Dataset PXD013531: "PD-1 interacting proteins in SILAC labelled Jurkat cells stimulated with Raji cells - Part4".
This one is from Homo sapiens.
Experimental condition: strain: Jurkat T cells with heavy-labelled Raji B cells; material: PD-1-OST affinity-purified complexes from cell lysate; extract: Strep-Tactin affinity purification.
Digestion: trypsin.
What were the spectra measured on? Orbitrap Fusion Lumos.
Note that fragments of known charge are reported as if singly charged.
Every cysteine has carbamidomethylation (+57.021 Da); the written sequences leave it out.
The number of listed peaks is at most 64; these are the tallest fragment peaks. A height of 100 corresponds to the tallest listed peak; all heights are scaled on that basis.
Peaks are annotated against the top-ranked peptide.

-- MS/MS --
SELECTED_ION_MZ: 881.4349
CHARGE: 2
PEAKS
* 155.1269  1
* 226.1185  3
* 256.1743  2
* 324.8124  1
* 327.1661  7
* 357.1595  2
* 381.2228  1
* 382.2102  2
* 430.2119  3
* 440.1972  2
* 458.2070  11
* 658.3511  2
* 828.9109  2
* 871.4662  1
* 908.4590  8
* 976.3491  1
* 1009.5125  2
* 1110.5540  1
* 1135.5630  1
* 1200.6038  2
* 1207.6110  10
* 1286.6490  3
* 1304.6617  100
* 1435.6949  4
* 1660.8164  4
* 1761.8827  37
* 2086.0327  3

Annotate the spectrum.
[(155.1269, "y1 +K(+8.01)"), (256.1743, "y2 +T"), (908.4590, "y8"), (1009.5125, "y9 +T"), (1110.5540, "y10 +T"), (1207.6110, "y11 +P"), (1304.6617, "y12 +P"), (1435.6949, "y13 +M"), (1660.8164, "y15 +PQ"), (327.1661, "b3 +TPQ"), (458.2070, "b4 +M"), (1286.6490, "y12-H2O"), (440.1972, "b4-H2O"), (430.2119, "a4"), (226.1185, "int. PQ"), (357.1595, "int. PQM")]

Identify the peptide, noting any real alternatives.
TPQMPPTTPSSSFFTK(+8.01) - 99%

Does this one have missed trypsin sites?
There are none.

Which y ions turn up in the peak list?
y1, y2, y8, y9, y10, y11, y12, y13 and y15.